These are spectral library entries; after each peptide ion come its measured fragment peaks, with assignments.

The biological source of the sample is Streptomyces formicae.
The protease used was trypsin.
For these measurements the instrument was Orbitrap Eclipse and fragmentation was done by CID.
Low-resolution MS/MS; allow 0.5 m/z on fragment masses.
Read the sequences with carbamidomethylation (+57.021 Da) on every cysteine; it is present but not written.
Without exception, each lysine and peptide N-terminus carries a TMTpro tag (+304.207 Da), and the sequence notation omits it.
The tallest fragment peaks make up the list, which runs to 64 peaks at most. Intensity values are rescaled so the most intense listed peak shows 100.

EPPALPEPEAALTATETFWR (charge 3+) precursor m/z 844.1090
361.25;21 "y2" / 434.23;43 "b1" / 451.22;19 / 452.26;19 / 508.32;42 "y3"
595.26;14 / 609.36;55 "y4" / 610.29;25 "y4 M+1" / 668.32;22 "b10++" / 668.95;24
697.34;18 / 699.36;21 "b4" / 703.84;46 "b11++" / 704.39;65 / 713.34;18
723.41;52 / 738.33;69 "y5" / 739.43;23 "y5 M+1" / 746.89;14 / 747.35;35 "y13++"
760.41;30 / 760.90;40 "b12++" / 761.45;14 / 787.94;14 / 801.98;31 "b13-H2O++"
802.47;46 / 808.41;19 / 808.80;17 / 809.17;20 / 809.75;32
810.87;29 / 811.39;58 "y14++" / 811.86;17 / 812.50;100 "b5" / 813.45;68 "b5 M+1"
818.30;24 / 822.37;21 "y6-NH3" / 826.38;57 / 827.40;18 / 832.30;33
832.70;16 / 892.48;16 "y7-H2O" / 897.43;23 / 898.01;17 / 910.43;36 "y7"
911.40;33 / 919.14;17 / 943.52;19 / 952.36;23 / 953.03;63
1011.52;34 "y8" / 1012.42;78 "b17++" / 1013.02;17 / 1013.62;17 / 1038.60;44 "b7"
1039.52;29 "b7 M+1" / 1076.54;30 "b18-H2O++" / 1077.03;91 / 1077.62;49 / 1107.51;14 "y9-NH3"
1108.12;14 / 1125.58;16 / 1179.09;26 "b19++" / 1179.56;27
Estimated probability: 99%